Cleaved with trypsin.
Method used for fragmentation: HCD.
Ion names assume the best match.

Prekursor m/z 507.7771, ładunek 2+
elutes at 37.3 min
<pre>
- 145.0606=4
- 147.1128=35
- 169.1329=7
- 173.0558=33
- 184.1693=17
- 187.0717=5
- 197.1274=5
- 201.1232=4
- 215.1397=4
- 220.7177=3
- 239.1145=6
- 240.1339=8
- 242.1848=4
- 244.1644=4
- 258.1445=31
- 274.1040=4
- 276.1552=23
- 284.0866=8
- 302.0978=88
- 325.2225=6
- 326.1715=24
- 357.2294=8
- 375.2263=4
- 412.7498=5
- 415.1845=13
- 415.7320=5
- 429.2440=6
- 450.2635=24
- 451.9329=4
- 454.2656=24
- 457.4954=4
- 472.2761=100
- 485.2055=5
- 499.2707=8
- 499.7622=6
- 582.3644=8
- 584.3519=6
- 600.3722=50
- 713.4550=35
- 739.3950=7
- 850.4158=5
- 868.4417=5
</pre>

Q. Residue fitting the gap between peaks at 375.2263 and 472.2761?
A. With a residue mass of 97.0528, proline (P) matches the gap of 97.0498.

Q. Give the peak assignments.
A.
147.1128  y1
276.1552  y2
375.2263  y3
472.2761  y4
600.3722  y5
713.4550  y6
357.2294  y6(2+)
450.2635  y8(2+)
173.0558  b2
302.0978  b3
415.1845  b4
739.3950  b7
868.4417  b8
258.1445  y2-H2O
454.2656  y4-H2O
582.3644  y5-H2O
412.7498  y7-H2O(2+)
284.0866  b3-H2O
145.0606  a2
274.1040  a3
169.1329  internal PV-CO
187.0717  internal GE
197.1274  internal PV
242.1848  internal IK
325.2225  internal KPV
326.1715  internal PVE

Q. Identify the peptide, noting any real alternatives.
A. DGEIKPVEK 99%

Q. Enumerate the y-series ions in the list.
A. y1, y2, y3, y4, y5, y6 and y8.

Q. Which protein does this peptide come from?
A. FecR protein domain-containing protein (Bd2405, Q6MKI5, Bdellovibrio bacteriovorus), residues 200 to 208.